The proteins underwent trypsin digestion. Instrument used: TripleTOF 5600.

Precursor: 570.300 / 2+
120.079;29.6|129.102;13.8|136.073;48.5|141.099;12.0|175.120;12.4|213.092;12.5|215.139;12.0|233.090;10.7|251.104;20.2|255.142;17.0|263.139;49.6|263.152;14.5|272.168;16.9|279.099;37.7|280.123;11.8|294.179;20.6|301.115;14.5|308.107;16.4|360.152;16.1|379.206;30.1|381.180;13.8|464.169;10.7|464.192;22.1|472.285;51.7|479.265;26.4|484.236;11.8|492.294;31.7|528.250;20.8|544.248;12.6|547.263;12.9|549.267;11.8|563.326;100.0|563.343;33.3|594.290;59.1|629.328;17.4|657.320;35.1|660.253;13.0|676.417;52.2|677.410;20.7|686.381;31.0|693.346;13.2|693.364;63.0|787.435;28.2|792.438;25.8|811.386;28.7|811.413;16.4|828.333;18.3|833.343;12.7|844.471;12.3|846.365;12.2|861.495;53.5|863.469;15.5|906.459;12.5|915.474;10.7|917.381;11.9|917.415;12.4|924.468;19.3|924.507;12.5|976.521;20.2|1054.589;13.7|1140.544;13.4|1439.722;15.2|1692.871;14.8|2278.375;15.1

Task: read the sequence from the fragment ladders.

Neutral mass 1138.585 Da (precursor m/z 570.300, 2+).

Beginning at water plus a proton (19.018), read the y ions from the C-terminus:
y1 175.120: +156.102 = R
y3 379.206: +204.086 = a gap that could be F + G
y4 492.294: +113.088 = L/I
y5 563.326: +71.032 = A
y6 676.417: +113.091 = L/I
y8 861.495: +185.078 = a gap that could be A + N, or G + Q
y9 976.521: +115.026 = D
Delta mass, final y ion to intact peptide (MH+): 163.07 = Y

The b series goes from the N-terminus, and its starting value is a proton (1.007):
b2 279.099: +278.092 = a gap that could be D + Y, or F + M, or M + M(+15.99)
b4 464.169: +185.070 = a gap that could be A + N, or G + Q

Combined: YD[185.070]LAL[204.086]R. These steps give only the mass of each gap. I and L are not distinguished.

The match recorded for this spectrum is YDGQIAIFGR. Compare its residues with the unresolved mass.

GQ accounts for the 185.070 gap (calc. 185.080).
FG accounts for the 204.086 gap (calc. 204.090).
The whole peptide comes to 1138.577 Da, against 1138.585 measured.

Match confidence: 99%
Assignments: imm F 120.079, imm Y 136.073, y1 175.120, a2 251.104, b2 279.099, int. DGQ 301.115, y3 379.206, b4 464.169, y4 492.294, y5 563.326, y6 676.417, y7-NH3 787.435, y8-NH3 844.471, y8 861.495, y9 976.521